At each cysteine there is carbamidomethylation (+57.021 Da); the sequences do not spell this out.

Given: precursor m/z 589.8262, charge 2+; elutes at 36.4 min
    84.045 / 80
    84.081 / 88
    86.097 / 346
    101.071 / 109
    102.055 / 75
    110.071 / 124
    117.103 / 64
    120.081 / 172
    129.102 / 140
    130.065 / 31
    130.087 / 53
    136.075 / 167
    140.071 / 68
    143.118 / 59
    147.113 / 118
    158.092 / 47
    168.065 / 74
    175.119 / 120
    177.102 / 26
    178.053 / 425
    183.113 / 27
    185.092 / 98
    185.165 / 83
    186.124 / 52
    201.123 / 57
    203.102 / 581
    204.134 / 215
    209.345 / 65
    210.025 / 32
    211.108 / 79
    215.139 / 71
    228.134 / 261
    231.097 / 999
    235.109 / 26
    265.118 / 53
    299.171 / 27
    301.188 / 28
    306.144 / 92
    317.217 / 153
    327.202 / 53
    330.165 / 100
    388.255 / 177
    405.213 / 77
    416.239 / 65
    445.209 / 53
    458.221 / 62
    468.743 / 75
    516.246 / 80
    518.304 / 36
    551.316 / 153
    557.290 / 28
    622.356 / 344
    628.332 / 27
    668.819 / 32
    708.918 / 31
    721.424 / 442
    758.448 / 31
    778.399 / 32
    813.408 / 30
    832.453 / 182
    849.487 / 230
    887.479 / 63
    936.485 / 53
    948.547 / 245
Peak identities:
- 147.113: y1 +K
- 204.134: y2 +G
- 317.217: y3 +I
- 388.255: y4 +A
- 551.316: y5 +Y
- 622.356: y6 +A
- 721.424: y7 +V
- 849.487: y8 +Q
- 948.547: y9 +V
- 231.097: b2 +TE
- 330.165: b3 +V
- 458.221: b4 +Q
- 557.290: b5 +V
- 628.332: b6 +A
- 129.102: y1-H2O
- 130.087: y1-NH3
- 186.124: y2-H2O
- 832.453: y8-NH3
- 203.102: a2
- 228.134: VQ internal
- 235.109: AY internal
- 299.171: QVA internal
- 306.144: AYA internal
- 327.202: VQV internal
- 405.213: VAYA internal
- 84.045: imm E-H2O
- 84.081: imm K-NH3
- 86.097: imm L/I
- 101.071: imm Q
- 102.055: imm E
- 136.075: imm Y
Top hit: TEVQVAYAIGK - secure
Chemical formula: C53H87N13O17; Explained intensity: 70%; Backbone bonds with an ion: 9 of 10; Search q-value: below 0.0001; Source protein: S-adenosylmethionine synthase (metK, A0A9R0NVA1); Location: 297-307; Taxon: Amycolatopsis mediterranei; Residues whose order the peaks leave open: T1-E2

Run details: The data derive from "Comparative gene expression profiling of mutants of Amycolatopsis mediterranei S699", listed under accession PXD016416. Sample: Amycolatopsis mediterranei S699. Protease: trypsin. Mass spectrometer used: Q Exactive.